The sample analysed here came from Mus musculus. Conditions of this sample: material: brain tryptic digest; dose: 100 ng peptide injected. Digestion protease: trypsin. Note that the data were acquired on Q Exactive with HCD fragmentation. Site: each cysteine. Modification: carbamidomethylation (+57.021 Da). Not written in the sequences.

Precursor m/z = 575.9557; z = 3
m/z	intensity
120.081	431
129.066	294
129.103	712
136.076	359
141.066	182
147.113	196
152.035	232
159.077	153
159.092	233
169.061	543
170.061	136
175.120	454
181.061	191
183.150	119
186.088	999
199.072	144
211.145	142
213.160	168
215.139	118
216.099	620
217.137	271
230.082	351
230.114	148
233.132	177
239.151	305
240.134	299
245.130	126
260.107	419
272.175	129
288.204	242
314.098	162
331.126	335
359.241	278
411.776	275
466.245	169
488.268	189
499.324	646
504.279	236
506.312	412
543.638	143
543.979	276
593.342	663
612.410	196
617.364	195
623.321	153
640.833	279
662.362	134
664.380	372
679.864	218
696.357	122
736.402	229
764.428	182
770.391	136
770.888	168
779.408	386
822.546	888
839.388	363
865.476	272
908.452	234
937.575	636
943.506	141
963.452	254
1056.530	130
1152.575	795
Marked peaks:
m/z 175.12: y1 +R
m/z 288.20: y2 +L
m/z 359.24: y3 +A
m/z 506.31: y4 +F
m/z 593.34: y5 +S
m/z 664.38: y6 +A
m/z 779.41: y7 +D
m/z 908.45: y8 +E
m/z 1152.58: y10 +PF
m/z 640.83: y11^2 +K
m/z 770.39: y13^2 +MQ
m/z 186.09: b2 +GQ
m/z 696.36: y12-17^2
m/z 169.06: b2-17
m/z 120.08: immonium F
m/z 770.89: y13^2+i
Best match: GQMQKPFEDASFALR selected as M+1
Reliability: 75%
Alternatives: GQMEKPFEDASFALR, probability 15%
Measured neutral mass: 1724.845 Da (M+1 peak)
Probable second peptide in the scan: SQDPIIPALAK/2 at m/z 576.84, with y1 147.11, b2 216.10, b3 331.13, y5 499.32, y6 612.41, y8 822.55, y9 937.58